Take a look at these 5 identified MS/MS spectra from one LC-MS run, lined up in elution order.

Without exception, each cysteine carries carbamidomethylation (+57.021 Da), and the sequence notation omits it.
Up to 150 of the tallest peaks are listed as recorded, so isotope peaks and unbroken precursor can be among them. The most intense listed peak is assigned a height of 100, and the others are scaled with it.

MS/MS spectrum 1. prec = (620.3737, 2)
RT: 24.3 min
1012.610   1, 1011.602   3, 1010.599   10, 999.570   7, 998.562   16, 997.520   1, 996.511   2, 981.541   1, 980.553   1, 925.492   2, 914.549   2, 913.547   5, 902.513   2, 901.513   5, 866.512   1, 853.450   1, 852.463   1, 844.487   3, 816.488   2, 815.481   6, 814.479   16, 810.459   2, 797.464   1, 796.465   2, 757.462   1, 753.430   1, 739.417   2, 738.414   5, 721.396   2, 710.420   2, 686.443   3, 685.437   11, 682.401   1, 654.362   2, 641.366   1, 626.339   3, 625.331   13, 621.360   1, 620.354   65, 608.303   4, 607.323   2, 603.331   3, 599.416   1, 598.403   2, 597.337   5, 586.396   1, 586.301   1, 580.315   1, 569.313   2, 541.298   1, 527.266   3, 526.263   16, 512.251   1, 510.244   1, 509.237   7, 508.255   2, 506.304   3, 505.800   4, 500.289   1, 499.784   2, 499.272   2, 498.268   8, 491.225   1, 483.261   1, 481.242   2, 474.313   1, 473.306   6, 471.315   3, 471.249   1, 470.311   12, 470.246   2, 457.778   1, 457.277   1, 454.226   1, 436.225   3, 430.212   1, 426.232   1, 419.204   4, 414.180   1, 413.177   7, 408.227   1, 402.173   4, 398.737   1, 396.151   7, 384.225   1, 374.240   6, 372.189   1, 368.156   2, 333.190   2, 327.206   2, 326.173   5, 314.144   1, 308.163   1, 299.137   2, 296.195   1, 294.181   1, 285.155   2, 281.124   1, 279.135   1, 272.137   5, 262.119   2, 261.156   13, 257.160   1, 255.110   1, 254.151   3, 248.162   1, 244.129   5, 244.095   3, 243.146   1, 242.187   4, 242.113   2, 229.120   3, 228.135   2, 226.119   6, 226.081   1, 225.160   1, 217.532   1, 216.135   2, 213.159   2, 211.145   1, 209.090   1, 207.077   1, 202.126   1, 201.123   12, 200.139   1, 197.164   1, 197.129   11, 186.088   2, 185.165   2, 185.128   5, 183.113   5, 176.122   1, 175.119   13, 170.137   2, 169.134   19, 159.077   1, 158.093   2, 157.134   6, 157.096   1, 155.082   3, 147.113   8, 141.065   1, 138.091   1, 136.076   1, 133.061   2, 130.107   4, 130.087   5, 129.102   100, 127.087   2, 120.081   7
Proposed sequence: IKPGSGNIVINK
Match probability: 99%
Formula: C55H98N16O16 | Precursor neutral mass: 1238.733 Da | Order not fixed by the main ion series: I1-K2, G6-N7
Fragment matches: y1 = 147.113 | y2 = 261.156 | y3 = 374.240 | y4 = 473.306 | y5 = 586.396 | y7 = 757.462 | y8 = 844.487 | y9 = 901.513 | y10 = 998.562 | y10^2 = 499.784 | b2 = 242.187 | b7 = 654.362 | b8^2 = 384.225 | b9 = 866.512 | y1-H2O = 129.102 | y1-NH3 = 130.087 | y2-H2O = 243.146 | y2-NH3 = 244.129 | y10-H2O = 980.553 | y10-NH3 = 981.541 | b2-NH3 = 225.160 | y1-H2O isotope = 130.107 | y4 isotope = 474.313 | y10^2 isotope = 500.289 | y9 isotope = 902.513 | y10 isotope = 999.570

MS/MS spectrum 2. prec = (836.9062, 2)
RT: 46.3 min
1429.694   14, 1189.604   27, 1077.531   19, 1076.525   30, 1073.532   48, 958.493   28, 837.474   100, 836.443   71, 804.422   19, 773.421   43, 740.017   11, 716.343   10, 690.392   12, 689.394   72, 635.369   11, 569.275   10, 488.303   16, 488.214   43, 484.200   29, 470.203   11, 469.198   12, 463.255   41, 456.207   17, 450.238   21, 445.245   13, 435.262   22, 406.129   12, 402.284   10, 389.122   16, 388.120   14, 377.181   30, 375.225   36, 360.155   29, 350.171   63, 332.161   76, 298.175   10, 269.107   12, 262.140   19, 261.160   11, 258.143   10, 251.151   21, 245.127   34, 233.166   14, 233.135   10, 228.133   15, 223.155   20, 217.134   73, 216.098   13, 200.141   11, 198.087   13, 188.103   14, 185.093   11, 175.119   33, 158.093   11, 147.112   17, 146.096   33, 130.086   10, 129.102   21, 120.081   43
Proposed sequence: NTMHLNSAN[Deamidated]SINISR
Match probability: 90%
Formula: C67H113N23O25S | Precursor neutral mass: 1671.798 Da | Order not fixed by the main ion series: N1-T2, M3-H4, N6-A8, S10-S14
Fragment matches: y1 = 175.119 | y6 = 689.394 | y7 = 804.422 | y10 = 1076.525 | y11 = 1189.604 | b2 = 216.098 | b4 = 484.200 | y1-NH3 = 158.093 | y2-NH3 = 245.127 | b2-H2O = 198.087 | a2 = 188.103 | y6 isotope = 690.392 | y10 isotope = 1077.531

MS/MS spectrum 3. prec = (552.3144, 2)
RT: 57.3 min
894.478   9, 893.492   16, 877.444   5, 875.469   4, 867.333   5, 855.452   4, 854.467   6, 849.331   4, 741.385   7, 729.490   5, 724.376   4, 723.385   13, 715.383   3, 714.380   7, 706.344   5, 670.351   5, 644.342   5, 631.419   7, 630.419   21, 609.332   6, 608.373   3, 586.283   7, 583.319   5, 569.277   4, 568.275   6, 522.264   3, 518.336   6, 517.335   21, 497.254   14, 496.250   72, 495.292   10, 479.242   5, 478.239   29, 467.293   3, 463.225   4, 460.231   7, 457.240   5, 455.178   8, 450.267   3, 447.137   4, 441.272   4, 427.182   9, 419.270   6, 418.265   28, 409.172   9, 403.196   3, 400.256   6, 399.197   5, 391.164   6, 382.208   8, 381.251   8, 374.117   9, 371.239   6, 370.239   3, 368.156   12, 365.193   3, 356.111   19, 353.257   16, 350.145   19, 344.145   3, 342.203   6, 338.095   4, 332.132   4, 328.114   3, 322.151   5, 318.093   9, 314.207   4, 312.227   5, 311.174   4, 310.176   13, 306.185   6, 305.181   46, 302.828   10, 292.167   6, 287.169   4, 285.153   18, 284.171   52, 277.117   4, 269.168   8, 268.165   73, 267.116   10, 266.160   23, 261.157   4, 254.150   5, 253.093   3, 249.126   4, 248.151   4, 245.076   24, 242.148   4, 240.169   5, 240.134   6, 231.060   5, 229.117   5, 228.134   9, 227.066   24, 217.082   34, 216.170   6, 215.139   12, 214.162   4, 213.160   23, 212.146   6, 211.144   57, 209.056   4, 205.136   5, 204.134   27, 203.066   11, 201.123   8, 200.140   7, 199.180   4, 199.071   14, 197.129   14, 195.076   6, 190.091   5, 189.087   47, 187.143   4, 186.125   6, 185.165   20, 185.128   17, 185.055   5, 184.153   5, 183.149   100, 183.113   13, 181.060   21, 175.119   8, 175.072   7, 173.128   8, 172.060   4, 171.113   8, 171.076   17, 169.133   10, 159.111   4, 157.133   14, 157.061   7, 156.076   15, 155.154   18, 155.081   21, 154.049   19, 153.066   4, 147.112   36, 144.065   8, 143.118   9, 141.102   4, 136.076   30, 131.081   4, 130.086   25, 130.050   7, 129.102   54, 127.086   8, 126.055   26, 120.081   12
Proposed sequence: [Delta:H(2)C(2)]-IAGINIPDHK
Match probability: 90%
Precursor neutral mass: 1102.614 Da | Order not fixed by the main ion series: I1-A2
Fragment matches: y1 = 147.112 | y2 = 284.171 | y3 = 399.197 | y4 = 496.250 | y5 = 609.332 | y6 = 723.385 | y8 = 893.492 | b2 = 211.144 | b3 = 268.165 | b4 = 381.251 | b5 = 495.292 | b6 = 608.373 | y1-H2O = 129.102 | y1-NH3 = 130.086 | y2-H2O = 266.160 | y4-H2O = 478.239 | y6-NH3 = 706.344 | y8-H2O = 875.469 | a2 = 183.149 | a3 = 240.169 | a4 = 353.257 | int. AGI = 242.148 | int. GIN = 285.153 | int. PDH = 350.145 | a2 isotope = 184.153 | b2 isotope = 212.146 | b3 isotope = 269.168 | y4-H2O isotope = 479.242 | y4 isotope = 497.254

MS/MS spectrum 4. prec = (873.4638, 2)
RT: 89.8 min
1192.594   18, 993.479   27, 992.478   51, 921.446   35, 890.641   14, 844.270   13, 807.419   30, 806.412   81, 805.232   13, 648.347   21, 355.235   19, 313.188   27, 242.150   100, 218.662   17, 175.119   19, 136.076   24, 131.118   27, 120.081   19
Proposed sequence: LQLAQSIAN[Deamidated]GTPYVNR
Match probability: 99%
Formula: C76H124N22O25 | Precursor neutral mass: 1744.913 Da | Order not fixed by the main ion series: L1-Q2, A4-Q5, S6-I7, G10-T11, P12-N15
Fragment matches: y1 = 175.119 | y5 = 648.347 | y7 = 806.412 | y8 = 921.446 | y9 = 992.478 | y11 = 1192.594 | b2 = 242.150 | b3 = 355.235 | int. QLA = 313.188 | Y immonium = 136.076 | y7 isotope = 807.419 | y9 isotope = 993.479

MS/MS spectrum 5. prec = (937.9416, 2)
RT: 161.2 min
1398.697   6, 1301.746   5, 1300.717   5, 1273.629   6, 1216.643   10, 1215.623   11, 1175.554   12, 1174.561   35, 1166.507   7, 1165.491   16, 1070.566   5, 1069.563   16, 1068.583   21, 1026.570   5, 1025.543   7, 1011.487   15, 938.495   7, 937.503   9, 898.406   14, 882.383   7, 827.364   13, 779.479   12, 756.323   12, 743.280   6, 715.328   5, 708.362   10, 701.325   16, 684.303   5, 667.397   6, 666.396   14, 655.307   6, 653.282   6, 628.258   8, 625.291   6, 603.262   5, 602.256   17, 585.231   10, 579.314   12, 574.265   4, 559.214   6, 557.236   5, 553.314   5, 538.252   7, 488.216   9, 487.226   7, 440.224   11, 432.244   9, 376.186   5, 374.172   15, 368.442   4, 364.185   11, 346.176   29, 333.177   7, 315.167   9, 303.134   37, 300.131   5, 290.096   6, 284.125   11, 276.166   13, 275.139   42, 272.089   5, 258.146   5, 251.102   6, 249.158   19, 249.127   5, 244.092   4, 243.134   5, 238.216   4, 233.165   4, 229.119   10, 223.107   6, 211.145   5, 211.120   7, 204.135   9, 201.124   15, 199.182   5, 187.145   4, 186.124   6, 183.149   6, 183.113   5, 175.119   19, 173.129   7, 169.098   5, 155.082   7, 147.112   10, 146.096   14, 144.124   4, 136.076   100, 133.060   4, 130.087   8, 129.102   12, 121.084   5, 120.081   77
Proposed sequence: [Delta:H(2)C(2)]-FEANNVYLAAMYGETR
Match probability: 85%
Precursor neutral mass: 1873.869 Da | Order not fixed by the main ion series: F1-E2, Y12-E14
Fragment matches: y1 = 175.119 | y2 = 276.166 | y5 = 625.291 | y6 = 756.323 | y7 = 827.364 | y8 = 898.406 | y9 = 1011.487 | y10 = 1174.561 | y11 = 1273.629 | b2 = 303.134 | b3 = 374.172 | b4 = 488.216 | b5 = 602.256 | b6 = 701.325 | b5-NH3 = 585.231 | b6-NH3 = 684.303 | a1 = 146.096 | a2 = 275.139 | a3 = 346.176 | a5 = 574.265 | int. ANN = 300.131 | F immonium = 120.081 | Y immonium = 136.076 | F immonium isotope = 121.084 | b5 isotope = 603.262 | y10 isotope = 1175.554

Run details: Organisms in this study: Candida albicans and Proteus mirabilis HI4320. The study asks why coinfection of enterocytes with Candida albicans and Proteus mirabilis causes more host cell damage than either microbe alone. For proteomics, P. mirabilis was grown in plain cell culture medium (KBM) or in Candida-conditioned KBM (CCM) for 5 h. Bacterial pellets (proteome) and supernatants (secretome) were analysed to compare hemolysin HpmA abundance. Sample details: strain: HI4320; medium: KBM cell culture medium; treatment: none (unconditioned medium); time: 5 h. The digest was prepared with trypsin. The peptides were measured on Q Exactive HF.